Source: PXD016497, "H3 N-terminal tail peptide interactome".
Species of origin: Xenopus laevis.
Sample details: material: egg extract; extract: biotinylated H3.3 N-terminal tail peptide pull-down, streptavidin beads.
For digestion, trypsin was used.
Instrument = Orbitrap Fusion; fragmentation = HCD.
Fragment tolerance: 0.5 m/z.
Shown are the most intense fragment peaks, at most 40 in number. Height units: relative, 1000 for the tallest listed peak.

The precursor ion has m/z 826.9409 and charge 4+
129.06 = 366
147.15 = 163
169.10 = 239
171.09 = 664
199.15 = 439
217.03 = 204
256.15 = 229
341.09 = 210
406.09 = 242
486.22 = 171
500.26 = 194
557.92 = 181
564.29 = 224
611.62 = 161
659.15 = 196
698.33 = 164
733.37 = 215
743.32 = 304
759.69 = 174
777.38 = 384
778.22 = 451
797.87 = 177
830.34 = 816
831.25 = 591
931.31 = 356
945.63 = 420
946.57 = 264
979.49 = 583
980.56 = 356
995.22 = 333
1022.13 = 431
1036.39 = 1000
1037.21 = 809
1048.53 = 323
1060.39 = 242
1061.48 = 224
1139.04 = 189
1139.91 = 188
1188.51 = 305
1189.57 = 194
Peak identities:
  406.09 y4
  733.37 y7
  830.34 y8
  1060.39 y10
  1188.51 y11
  659.15 y12++
  1036.39 y28+++
  199.15 b2
  256.15 b3
  500.26 b9++
  995.22 b18++
  171.09 a2
  341.09 a4
  945.63 b17++ or y9
  979.49 y18++ or y26+++
  1189.57 y11 isotope
Candidate: VVGIEHINHLVHDAIQNVKQDDPTLLSSGR, probability 90%
Modified residues: none | Monoisotopic mass: 3303.7324 Da | Mass error: +0.6 ppm | Bonds covered: 9 of 29 | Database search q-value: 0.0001 | Neutral mass: 3303.734 Da | Order not shown by the fragments: I4-H9, L10-V18, T24-L26, S27-R30